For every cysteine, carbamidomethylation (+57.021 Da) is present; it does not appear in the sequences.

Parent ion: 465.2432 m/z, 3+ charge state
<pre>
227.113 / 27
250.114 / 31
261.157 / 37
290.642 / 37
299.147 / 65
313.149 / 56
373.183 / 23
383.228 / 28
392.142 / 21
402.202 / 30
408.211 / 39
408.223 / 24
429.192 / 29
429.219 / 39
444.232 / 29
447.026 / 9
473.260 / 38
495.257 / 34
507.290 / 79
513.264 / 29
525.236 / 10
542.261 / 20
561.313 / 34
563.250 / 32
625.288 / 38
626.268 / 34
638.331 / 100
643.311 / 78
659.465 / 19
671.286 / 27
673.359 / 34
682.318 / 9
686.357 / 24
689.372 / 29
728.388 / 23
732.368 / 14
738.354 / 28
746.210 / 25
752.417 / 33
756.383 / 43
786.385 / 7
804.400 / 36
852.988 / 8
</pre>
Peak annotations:
y5 638.331
y4 507.290
b6 643.311
b6-H2O²⁺ 313.149
b7 756.383
b6-H2O 625.288
y2 261.157
b6-NH3 626.268
PTIMVF internal 689.372
y3 408.223
a7 728.388
b5 542.261
b5-NH3 525.236
Best candidate: SNDKPTIMVFNK
Estimated confidence: 99%
Modified residues: none | Error: +0.5 ppm | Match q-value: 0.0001 | Source protein: GTPase HflX (hflX, A0A1J7BV49) | Residues: 308-319 | Species: Flavobacterium johnsoniae

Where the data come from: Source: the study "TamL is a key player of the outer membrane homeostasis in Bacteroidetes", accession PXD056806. Material from Flavobacterium johnsoniae was analysed. Conditions of this sample: medium: CYE medium. Peptides were generated by digestion with trypsin. The spectra were recorded on timsTOF Pro.